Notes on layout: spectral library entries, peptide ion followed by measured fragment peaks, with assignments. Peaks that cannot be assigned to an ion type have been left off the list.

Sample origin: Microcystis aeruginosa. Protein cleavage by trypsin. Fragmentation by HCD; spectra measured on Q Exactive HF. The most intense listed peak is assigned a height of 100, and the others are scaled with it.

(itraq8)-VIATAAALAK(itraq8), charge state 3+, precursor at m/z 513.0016
143.0822 7 = internal-AA
155.0814 17 = internal-AT-H2O
157.1335 25 = internal-IA-CO
173.0922 8 = internal-AT
185.1287 11 = internal-IA
244.1288 5 = internal-ATA
305.2092 28 = intact tag
345.2275 21 = y_4-NH3++
376.2853 10 = a_1+
380.7456 22 = y_5-NH3++
404.2790 100 = b_1+
416.2643 11 = y_6-NH3++
451.3159 90 = y_1+
489.3705 6 = a_2+
517.3622 68 = b_2+
522.3533 99 = y_2+
588.4000 42 = b_3+
635.4375 23 = y_3+
671.4369 56 = b_4-H2O+
689.4468 26 = b_4+
706.4750 11 = y_4+
742.4733 13 = b_5-H2O+
760.4840 41 = b_5+
777.5089 5 = y_5+
831.5216 44 = b_6+
902.5580 24 = b_7+
Estimated probability: 0.99

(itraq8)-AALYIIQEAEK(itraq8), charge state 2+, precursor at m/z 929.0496
136.0756 11 = Y immonium
305.2085 31 = intact tag
348.1917 4 = internal-ALY
348.2510 9 = a_1+
376.2458 100 = b_1+
447.2831 80 = b_2+
451.3145 54 = y_1+
560.3665 74 = b_3+
580.3579 12 = y_2+
651.3953 16 = y_3+
695.4363 16 = a_4+
723.4302 66 = b_4+
780.4369 11 = y_4+
836.5133 46 = b_5+
891.4636 7 = y_5-NH3+
908.4930 7 = y_5+
949.5974 19 = b_6+
1297.7155 7 = y_8+
Estimated probability: 0.99